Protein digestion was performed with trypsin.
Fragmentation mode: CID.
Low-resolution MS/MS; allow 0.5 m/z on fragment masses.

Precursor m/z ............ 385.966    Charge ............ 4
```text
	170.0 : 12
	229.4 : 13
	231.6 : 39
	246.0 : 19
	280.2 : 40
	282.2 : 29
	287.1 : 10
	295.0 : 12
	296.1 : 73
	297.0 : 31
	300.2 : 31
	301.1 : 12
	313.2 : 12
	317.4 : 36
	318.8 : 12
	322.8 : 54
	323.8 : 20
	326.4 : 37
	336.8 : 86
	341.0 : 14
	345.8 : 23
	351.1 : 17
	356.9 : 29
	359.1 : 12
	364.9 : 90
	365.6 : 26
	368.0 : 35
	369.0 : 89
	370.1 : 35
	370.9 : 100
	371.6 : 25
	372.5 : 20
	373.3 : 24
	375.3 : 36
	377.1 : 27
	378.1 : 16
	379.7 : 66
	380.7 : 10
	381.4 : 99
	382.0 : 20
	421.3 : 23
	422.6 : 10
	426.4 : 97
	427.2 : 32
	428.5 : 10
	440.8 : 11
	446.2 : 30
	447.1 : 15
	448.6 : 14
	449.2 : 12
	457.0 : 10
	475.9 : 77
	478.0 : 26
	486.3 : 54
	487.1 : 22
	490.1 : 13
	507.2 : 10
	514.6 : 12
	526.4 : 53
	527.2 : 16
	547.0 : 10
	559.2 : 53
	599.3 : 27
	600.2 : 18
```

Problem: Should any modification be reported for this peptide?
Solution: Yes. Reportable: carbamidomethylation on C8.

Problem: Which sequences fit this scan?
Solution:
1. GRYLTVAC(cam)IFRGK: 0.90

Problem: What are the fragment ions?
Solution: 345.8 b6^2 | 377.1 b3 | 381.4 b7^2 | 426.4 y7^2 | 475.9 y8^2 | 507.2 y4 | 526.4 y9^2

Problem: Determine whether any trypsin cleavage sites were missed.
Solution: The missed-cleavage count is 2, with no cut after R2 and R11.